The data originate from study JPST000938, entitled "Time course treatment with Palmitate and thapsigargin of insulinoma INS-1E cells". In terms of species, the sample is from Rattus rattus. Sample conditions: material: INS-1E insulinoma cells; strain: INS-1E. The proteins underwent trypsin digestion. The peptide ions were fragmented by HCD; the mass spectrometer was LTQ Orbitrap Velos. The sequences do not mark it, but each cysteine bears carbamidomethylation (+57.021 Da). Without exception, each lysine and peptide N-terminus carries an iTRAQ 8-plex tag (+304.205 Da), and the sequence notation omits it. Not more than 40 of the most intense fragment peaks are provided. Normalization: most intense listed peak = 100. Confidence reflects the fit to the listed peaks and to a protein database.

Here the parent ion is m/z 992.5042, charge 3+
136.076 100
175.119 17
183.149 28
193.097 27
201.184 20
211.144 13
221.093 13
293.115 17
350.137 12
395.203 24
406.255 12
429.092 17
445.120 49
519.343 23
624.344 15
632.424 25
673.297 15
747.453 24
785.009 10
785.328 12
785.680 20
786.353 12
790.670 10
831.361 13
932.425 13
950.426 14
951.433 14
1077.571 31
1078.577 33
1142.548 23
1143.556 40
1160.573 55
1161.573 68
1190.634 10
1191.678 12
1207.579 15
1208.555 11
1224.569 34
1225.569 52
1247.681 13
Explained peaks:
y1 +R	175.12
y10	1224.57
b1 +T	406.26
b2 +I	519.34
b3 +I	632.42
b4 +D	747.45
b7 +NTD	1077.57
b8 +L	1190.63
b9 +G	1247.68
y8-CH4SO	950.43
y10-CH4SO	1160.57
int GYE	350.14
imm. Y	136.08
y8-CH4SO 13C	951.43
b7 13C	1078.58
y10-CH4SO 13C	1161.57
Proposed sequence: TIIDNTDLGYEVLPINTQYEGM(ox)R
Certainty: 90%
Other contenders: none in contention
Mods: oxidation on M22 | Molecular formula: C123[13C]7H207N32[15N]O44S | Mass error: +0.2 ppm | Bond coverage: 9 of 22 | Protein: Mitochondrial outer membrane protein SLC25A46 (Slc25a46, Q5EB62) | Residues: 348-370 | Observed mass: 2974.491 Da